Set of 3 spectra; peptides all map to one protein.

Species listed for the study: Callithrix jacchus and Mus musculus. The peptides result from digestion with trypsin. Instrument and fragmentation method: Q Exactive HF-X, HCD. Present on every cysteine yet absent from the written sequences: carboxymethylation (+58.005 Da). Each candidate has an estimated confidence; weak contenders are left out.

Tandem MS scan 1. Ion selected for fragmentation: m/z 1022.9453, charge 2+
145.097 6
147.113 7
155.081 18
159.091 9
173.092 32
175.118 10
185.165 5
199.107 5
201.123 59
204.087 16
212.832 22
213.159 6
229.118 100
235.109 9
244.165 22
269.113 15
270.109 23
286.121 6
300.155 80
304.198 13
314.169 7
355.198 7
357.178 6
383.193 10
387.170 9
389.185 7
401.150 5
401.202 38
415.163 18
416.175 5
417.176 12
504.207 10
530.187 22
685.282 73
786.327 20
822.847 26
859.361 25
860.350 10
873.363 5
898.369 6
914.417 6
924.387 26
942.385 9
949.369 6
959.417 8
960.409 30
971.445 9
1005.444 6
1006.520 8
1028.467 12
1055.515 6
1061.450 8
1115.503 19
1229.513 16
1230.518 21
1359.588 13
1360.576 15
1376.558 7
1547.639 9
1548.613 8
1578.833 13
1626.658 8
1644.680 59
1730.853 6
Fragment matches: {"y(2) +SY": 269.113, "y(3) +F": 416.175, "y(6) +PGD": 685.282, "y(7) +T": 786.327, "y(8) +K": 914.417, "y(9) +G": 971.445, "y(10) +G": 1028.467, "y(11) +S": 1115.503, "y(12) +D": 1230.518, "y(13) +E": 1359.588, "y(15) +GM": 1547.639, "y(16) +P": 1644.680, "y(16) 2+": 822.847, "y(17) 2+ +T": 873.363, "b(2) +DL": 229.118, "b(3) +A": 300.155, "b(4) +T": 401.202, "y(16)-H2O": 1626.658, "b(4)-H2O": 383.193, "a(2)": 201.123, "int. AT-CO": 145.097, "int. PG": 155.081, "int. AT": 173.092, "int. TP": 199.107, "int. FS": 235.109, "int. PGD": 270.109, "int. PGM": 286.121, "int. TPGM": 387.170, "int. PGME": 415.163, "int. PGDF": 417.176, "int. PGDFS": 504.207, "int. PGMED": 530.187}
Proposed peptides:
#1 DLATPGMEDSGGKTPGDFSY - 99%

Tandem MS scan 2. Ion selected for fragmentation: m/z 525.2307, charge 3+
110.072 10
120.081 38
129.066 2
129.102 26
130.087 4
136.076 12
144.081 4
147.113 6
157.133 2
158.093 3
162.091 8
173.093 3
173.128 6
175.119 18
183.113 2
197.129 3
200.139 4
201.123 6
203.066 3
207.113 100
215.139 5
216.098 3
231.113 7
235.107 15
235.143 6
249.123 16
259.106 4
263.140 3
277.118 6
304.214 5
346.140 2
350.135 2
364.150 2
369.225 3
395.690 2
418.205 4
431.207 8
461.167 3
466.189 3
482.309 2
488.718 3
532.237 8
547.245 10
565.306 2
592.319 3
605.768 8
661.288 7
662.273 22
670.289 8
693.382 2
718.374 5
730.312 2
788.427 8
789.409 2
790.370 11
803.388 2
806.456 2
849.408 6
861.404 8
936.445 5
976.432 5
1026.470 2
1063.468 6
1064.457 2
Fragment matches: {"y(1) +R": 175.119, "y(3) +NE": 418.205, "y(4) +E": 547.245, "y(5) +D": 662.273, "y(6) +K": 790.370, "y(6) 2+": 395.690, "y(7) +A": 861.404, "y(7) 2+": 431.207, "y(8) +D": 976.432, "y(8) 2+": 488.718, "y(9) +S": 1063.468, "y(9) 2+": 532.237, "y(10) 2+ +F": 605.768, "y(11) 2+ +E": 670.289, "b(2) +SF": 235.107, "b(3) +E": 364.150, "y(1)-NH3": 158.093, "y(11)-H2O 2+": 661.288, "b(3)-H2O": 346.140, "a(2)": 207.113, "int. AK": 200.139, "int. SD": 203.066, "int. FE-CO": 249.123, "int. FE-H2O": 259.106, "int. FE": 277.118, "int. FSD": 350.135, "Imm-F": 120.081}
Proposed peptides:
#1 SFEFSDAKDENER - 99%

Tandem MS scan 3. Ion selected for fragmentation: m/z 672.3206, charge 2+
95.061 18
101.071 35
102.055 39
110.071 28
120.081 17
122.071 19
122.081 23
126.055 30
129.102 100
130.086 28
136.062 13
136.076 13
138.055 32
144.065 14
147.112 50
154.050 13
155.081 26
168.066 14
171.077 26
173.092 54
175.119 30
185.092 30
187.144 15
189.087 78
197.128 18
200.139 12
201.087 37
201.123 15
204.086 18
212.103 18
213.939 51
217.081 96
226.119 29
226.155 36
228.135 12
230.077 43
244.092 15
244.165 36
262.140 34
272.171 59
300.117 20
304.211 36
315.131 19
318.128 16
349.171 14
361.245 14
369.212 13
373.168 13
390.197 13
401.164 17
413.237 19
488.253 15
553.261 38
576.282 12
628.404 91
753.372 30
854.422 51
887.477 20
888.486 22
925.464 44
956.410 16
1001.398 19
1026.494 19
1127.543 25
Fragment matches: {"y(1) +K": 147.112, "y(2) +D": 262.140, "y(3) +Q": 390.197, "y(4) +Y": 553.261, "y(6) +SL": 753.372, "y(7) +T": 854.422, "y(8) +A": 925.464, "y(9) +T": 1026.494, "y(10) +T": 1127.543, "b(2) +SE": 217.081, "b(3) +T": 318.128, "y(1)-H2O": 129.102, "y(1)-NH3": 130.086, "y(3)-NH3": 373.168, "b(3)-H2O": 300.117, "b(4)-H2O": 401.164, "a(2)": 189.087, "Imm-Q": 101.071, "Imm-E": 102.055, "Imm-Y": 136.076}
Proposed peptides:
#1 SETTATSLYQDK - 99%

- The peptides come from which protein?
  Microtubule associated protein 1B (MAP1B, F6RH40, Callithrix jacchus).